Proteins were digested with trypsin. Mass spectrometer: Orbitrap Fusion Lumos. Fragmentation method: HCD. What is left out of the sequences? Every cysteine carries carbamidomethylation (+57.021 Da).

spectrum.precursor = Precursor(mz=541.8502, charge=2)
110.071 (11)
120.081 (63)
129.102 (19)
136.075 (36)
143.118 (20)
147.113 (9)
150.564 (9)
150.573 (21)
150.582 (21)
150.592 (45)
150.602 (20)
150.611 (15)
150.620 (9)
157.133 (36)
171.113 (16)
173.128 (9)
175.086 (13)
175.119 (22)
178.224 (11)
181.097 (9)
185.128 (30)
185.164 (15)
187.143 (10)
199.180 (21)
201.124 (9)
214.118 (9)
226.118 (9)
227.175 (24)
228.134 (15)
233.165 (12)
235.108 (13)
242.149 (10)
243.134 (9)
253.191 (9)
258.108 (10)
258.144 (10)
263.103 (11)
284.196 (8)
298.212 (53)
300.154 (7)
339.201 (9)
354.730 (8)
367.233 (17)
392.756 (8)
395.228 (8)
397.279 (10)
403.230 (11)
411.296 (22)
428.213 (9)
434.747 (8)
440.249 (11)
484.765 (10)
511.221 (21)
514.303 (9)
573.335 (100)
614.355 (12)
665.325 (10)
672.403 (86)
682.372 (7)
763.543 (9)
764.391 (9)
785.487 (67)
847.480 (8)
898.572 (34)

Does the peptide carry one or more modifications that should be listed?
Nope.

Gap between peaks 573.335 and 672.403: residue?
The gap is 99.068, which matches valine (V), residue mass 99.068.

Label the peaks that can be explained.
157.13: a2; 185.13: b2; 298.21: b3; 300.15: internal GLE; 403.23: y3; 411.30: b4; 573.34: y5; 672.40: y6; 785.49: y7; 898.57: y8

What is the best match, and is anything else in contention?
{"ALILVGLERV": 0.99}